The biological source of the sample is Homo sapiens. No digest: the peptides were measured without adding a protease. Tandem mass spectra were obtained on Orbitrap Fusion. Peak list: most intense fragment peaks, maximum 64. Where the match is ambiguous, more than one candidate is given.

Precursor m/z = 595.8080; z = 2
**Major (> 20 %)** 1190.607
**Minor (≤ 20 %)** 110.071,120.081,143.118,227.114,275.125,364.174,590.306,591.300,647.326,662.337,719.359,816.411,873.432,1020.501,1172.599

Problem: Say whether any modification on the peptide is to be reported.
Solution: No.

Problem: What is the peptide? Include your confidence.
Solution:
1) GLFGPGAGGLHHA, probability 0.99

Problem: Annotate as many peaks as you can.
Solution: {"227.114": "y2", "364.174": "y3", "591.300": "y6", "662.337": "y7", "719.359": "y8", "816.411": "y9", "873.432": "y10", "1020.501": "y11", "143.118": "a2", "1190.607": "precursor", "110.071": "imm. H", "120.081": "imm. F"}

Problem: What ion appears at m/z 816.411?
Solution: Ion y9 is the peak at m/z 816.411: the last 9 residues (PGAGGLHHA), charge 1+.

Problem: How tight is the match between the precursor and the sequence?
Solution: m/z (calc) = 595.8069; error = +1.9 ppm.

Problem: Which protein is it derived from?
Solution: Zinc finger protein ZIC 2 (ZIC2, O95409), residues 137 to 149.